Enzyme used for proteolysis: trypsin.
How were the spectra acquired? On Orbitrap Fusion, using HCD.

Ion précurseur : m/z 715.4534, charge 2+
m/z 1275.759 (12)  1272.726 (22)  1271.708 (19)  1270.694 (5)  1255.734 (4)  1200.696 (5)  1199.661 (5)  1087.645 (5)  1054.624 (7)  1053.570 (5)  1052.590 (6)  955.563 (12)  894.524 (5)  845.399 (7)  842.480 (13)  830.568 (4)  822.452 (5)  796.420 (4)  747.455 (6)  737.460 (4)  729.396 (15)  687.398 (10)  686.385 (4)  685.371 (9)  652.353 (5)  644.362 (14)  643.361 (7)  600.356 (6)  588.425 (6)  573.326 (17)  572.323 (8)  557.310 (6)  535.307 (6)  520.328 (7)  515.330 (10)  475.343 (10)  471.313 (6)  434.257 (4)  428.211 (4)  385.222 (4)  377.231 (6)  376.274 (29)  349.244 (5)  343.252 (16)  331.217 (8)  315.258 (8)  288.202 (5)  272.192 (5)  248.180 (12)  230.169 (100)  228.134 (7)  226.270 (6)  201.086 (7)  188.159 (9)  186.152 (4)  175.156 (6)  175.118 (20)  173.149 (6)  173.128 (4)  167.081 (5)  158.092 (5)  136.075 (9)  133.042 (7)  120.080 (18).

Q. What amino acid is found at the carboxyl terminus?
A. Lysine (K)

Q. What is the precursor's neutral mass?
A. Result 1428.892 Da; calc: (m/z − 1.00728) × 2.

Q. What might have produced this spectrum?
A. [TMT6plex]-LQEELLVK[TMT6plex] 0.99

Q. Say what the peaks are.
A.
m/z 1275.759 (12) [?]  1272.726 (22) [?]  1271.708 (19) [?]  1270.694 (5) [?]  1255.734 (4) [?]  1200.696 (5) [?]  1199.661 (5) [?]  1087.645 (5) [y7]  1054.624 (7) [b7]  1053.570 (5) [?]  1052.590 (6) [?]  955.563 (12) [b6]  894.524 (5) [?]  845.399 (7) [?]  842.480 (13) [b5]  830.568 (4) [?]  822.452 (5) [?]  796.420 (4) [?]  747.455 (6) [?]  737.460 (4) [?]  729.396 (15) [b4]  687.398 (10) [?]  686.385 (4) [?]  685.371 (9) [?]  652.353 (5) [?]  644.362 (14) [?]  643.361 (7) [?]  600.356 (6) [b3]  588.425 (6) [y3]  573.326 (17) [?]  572.323 (8) [?]  557.310 (6) [?]  535.307 (6) [?]  520.328 (7) [?]  515.330 (10) [?]  475.343 (10) [y2]  471.313 (6) [b2]  434.257 (4) [?]  428.211 (4) [?]  385.222 (4) [?]  377.231 (6) [?]  376.274 (29) [y1]  349.244 (5) [?]  343.252 (16) [b1]  331.217 (8) [?]  315.258 (8) [a1]  288.202 (5) [?]  272.192 (5) [?]  248.180 (12) [?]  230.169 (100) [tag ion]  228.134 (7) [?]  226.270 (6) [?]  201.086 (7) [?]  188.159 (9) [?]  186.152 (4) [?]  175.156 (6) [?]  175.118 (20) [?]  173.149 (6) [?]  173.128 (4) [?]  167.081 (5) [?]  158.092 (5) [?]  136.075 (9) [?]  133.042 (7) [?]  120.080 (18) [?].

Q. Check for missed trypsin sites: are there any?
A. There are none.

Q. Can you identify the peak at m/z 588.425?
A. m/z 588.425: y3, the last 3 residues (LVK), charge 1+.

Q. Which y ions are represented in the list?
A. y1, y2, y3 and y7.

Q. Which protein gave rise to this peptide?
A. A-kinase anchor protein 9 (AKAP9, Q99996), residues 2715 to 2722.